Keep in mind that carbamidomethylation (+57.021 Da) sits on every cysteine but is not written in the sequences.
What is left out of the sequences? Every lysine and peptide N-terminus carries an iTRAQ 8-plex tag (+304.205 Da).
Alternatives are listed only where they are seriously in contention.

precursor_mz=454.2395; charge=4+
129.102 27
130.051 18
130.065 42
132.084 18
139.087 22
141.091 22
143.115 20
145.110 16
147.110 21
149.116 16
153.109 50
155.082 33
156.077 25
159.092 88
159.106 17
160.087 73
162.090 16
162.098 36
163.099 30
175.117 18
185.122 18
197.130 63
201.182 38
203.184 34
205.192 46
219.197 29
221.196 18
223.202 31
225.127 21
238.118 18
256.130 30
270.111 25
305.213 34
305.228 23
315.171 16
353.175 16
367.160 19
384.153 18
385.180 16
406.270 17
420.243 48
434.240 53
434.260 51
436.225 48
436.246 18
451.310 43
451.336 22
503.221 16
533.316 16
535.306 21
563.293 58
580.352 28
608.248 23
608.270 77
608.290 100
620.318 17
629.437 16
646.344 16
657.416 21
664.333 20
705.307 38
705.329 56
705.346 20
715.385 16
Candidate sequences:
#1 EETPGTEWEK [99%]
Chemical formula: C66[13C]14H124N18[15N]2O27; Error: -3.6 ppm; Explained intensity: 16%; Cleavages seen: 5 of 9; Neutral mass: 1812.929 Da; Order not fixed by the main ion series: P4-W8
Matched peaks:
* 159.092 = Imm-W
* 434.240 = b1
* 451.310 = y1
* 535.306 = a2
* 563.293 = b2
* 580.352 = y2
* 664.333 = b3

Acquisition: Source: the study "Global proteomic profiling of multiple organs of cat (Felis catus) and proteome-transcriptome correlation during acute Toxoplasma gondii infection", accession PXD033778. Biological source: Felis catus. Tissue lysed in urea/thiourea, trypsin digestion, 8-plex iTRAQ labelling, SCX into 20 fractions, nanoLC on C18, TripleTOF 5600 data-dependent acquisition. Sample details: time: 7 days post-infection. For digestion, trypsin was used. Source instrument: TripleTOF 5600.